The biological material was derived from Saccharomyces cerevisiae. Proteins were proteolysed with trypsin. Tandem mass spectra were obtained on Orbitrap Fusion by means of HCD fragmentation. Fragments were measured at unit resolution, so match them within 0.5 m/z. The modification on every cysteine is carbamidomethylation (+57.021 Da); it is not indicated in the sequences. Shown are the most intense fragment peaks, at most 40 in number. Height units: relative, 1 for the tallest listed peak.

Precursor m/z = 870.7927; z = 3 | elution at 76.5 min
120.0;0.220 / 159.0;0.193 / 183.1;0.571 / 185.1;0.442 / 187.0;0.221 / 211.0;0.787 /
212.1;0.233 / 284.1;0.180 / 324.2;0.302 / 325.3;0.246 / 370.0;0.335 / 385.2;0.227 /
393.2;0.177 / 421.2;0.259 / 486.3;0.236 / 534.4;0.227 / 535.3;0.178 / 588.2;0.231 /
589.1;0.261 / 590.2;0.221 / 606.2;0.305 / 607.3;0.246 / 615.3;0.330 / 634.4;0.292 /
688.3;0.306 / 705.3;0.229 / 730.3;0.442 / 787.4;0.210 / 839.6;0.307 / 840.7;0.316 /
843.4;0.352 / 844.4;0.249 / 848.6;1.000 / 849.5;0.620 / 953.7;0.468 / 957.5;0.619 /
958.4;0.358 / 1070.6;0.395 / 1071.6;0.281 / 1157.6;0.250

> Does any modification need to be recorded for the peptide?
Reportable modification: yes; a heavy SILAC label on R24.

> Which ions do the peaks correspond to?
mz,ion
185.1,y1 +R[Label:13C(6)15N(4)]
284.1,y2 +V
385.2,y3 +T
486.3,y4 +T
615.3,y5 +E
730.3,y6 +D
843.4,y7 +L
957.5,y8 +N
1070.6,y9 +L
1157.6,y10 +S
848.6,y15^2
953.7,y17^2 +PI
187.0,b2 +DA
606.2,b6
705.3,b7 +V
588.2,b6-H2O
159.0,a2
120.0,imm. F
958.4,y8 13C
1071.6,y9 13C

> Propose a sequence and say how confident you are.
DANSFAVPIPLISQSLNLDETTVR[Label:13C(6)15N(4)] - 0.99

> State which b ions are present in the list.
b2, b6 and b7.